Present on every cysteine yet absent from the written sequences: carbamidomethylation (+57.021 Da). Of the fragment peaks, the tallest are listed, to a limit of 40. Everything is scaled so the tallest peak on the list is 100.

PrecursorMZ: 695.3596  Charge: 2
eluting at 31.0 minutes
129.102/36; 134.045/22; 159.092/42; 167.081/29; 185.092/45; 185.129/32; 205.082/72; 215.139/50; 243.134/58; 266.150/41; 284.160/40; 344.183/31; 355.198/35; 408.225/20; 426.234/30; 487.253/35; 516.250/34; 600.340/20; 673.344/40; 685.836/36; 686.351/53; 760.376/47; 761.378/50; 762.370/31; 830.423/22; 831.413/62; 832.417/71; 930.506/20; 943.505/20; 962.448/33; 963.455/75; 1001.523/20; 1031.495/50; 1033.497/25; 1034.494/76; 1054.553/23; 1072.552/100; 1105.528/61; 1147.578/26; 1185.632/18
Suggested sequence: IETLEKESAALAD - 99%
Mods: none
Formula: C59H100N14O24
Mass error: +0.8 ppm
Share of listed intensity explained: 29%
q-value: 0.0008
Measured neutral mass: 1388.705 Da
Annotation: {"y(1)": 134.05, "y(2)": 205.08, "y(11)": 1147.58, "b(2)": 243.13, "b(3)": 344.18, "b(9)": 1001.52, "b(10)": 1072.55, "b(11)": 1185.63, "b(10)-H2O": 1054.55, "a(2)": 215.14, "prec-H2O²⁺": 686.35}

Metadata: Recorded for this sample: run type: standard; material: synthetic tryptic peptide pool. Which instrument and fragmentation? Orbitrap Fusion ETD and HCD. Origin: chemical peptide synthesis.